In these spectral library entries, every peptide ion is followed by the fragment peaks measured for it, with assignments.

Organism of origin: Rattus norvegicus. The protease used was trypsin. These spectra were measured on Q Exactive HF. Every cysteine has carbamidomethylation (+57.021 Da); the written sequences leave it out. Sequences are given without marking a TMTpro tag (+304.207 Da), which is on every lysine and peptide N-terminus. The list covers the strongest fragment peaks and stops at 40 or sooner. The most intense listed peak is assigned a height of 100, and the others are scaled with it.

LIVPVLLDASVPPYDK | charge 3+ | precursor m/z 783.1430
110.071	4	?
120.081	18	?
136.076	9	imm(Y)
159.092	6	?
169.133	3	VP-CO internal
197.128	6	VP internal
229.118	4	LD internal
230.170	4	?
233.129	3	?
305.214	5	cleaved tag
310.212	6	IVP internal
323.225	3	?
328.128	3	?
341.146	5	?
342.202	5	LLD internal
348.257	9	?
388.288	3	?
418.298	7	b1
451.320	21	y1
473.202	3	PPYD internal
531.383	14	b2
532.341	5	?
538.324	7	PVLLD internal
566.347	8	y2
629.448	3	?
630.451	54	b3
679.409	17	?
727.503	16	b4
729.410	9	y3
767.393	5	?
826.465	28	y4
826.571	52	b5
905.504	4	y5-H2O
923.515	100	y5
939.656	30	b6
969.499	3	?
1020.557	6	?
1133.635	9	?
1167.769	3	b8
1307.828	5	b10-H2O
Confidence in the match: high, 99%

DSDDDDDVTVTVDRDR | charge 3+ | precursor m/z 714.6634
110.071	6	?
138.055	8	?
175.119	24	y1
223.627	15	y3^2
230.170	6	?
323.225	6	?
420.241	7	b1
446.247	5	y3
451.320	8	?
467.267	6	?
622.300	9	b3
737.327	7	b4
744.363	15	y6-NH3
761.391	6	y6
843.431	8	y7-NH3
852.353	7	b5
860.457	6	y7
865.421	5	?
944.479	14	y8-NH3
961.506	9	y8
967.380	8	b6
978.505	6	?
1060.574	26	y9
1082.408	30	b7
1157.581	5	y10-H2O
1175.601	20	y10
1227.648	7	?
1268.684	31	?
1273.699	41	?
1290.628	16	y11
1405.654	16	y12
1428.819	100	?
1520.681	17	y13
1704.719	5	y15-H2O
1722.740	23	y15
1963.820	11	?
1967.842	18	?
1981.838	20	?
1985.854	48	?
2141.971	78	precursor
Confidence in the match: high, 99%

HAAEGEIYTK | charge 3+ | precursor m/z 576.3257
110.071	8	imm(H)
136.076	23	imm(Y)
187.071	4	EG internal
207.643	6	?
221.640	17	b1^2
230.170	6	?
233.180	3	?
237.123	2	?
243.161	3	?
249.160	3	?
258.108	4	AEG internal
298.103	3	EGE-H2O internal
305.214	7	cleaved tag
316.114	2	EGE internal
323.225	8	?
388.288	3	?
414.278	5	a1
442.273	28	b1
451.320	34	y1
513.310	46	b2
534.357	2	y2-H2O
552.368	54	y2
556.352	6	a3
562.351	3	?
584.347	40	b3
685.395	7	a4
697.421	7	y3-H2O
713.390	33	b4
715.431	51	y3
770.411	57	b5
828.515	8	y4
853.449	2	?
871.459	36	a6
881.442	5	b6-H2O
899.454	100	b6
984.544	4	a7
1012.539	10	b7
1044.564	4	?
1152.703	3	?
1244.680	2	?
Confidence in the match: high, 99%

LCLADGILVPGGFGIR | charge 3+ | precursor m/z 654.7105
120.081	5	imm(F)
136.076	2	?
143.118	3	?
175.119	6	y1
212.103	2	PGG internal
244.093	3	ADG internal
305.214	2	cleaved tag
331.176	3	?
359.170	2	PGGF internal
377.196	3	?
416.192	3	PGGFG internal
418.298	8	b1
451.320	3	?
487.319	3	?
501.283	4	?
529.276	2	PGGFGI internal
549.313	2	y5
578.329	27	b2
600.403	3	?
606.335	14	y6
614.383	2	?
643.355	2	?
645.353	3	?
663.418	3	a3
686.362	6	y7-NH3
690.411	3	?
691.413	31	b3
703.388	100	y7
722.381	2	?
758.436	3	?
762.449	17	b4
802.455	18	y8
877.476	15	b5
915.540	27	y9
934.497	72	b6
1019.588	6	a7
1047.583	19	b7
1085.646	3	y11
1160.667	5	b8
1200.671	2	y12
Confidence in the match: high, 99%

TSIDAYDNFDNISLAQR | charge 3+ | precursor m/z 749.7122
120.081	25	imm(F)
136.076	76	imm(Y)
175.119	17	y1
230.077	7	DN internal
279.098	9	YD internal
286.151	5	y2-NH3
303.178	8	y2
338.182	6	?
374.215	16	y3
377.146	5	DNF internal
406.262	10	b1
487.299	12	y4
493.294	23	b2
574.331	64	y5
578.383	7	a3
606.378	21	b3
680.394	15	?
687.415	18	y6
720.403	6	?
721.405	100	b4
764.448	6	a5
769.346	5	?
779.462	12	?
784.431	5	y7-NH3
791.440	5	?
792.442	90	b5
801.458	37	y7
899.457	7	y8-NH3
916.484	49	y8
927.515	5	a6
955.505	19	b6
956.413	6	?
1063.553	17	y9
1070.533	25	b7
1160.568	7	y10-NH3
1177.596	15	y10
1184.574	13	b8
1275.597	9	y11-NH3
1292.624	15	y11
1331.643	9	b9
Confidence in the match: high, 99%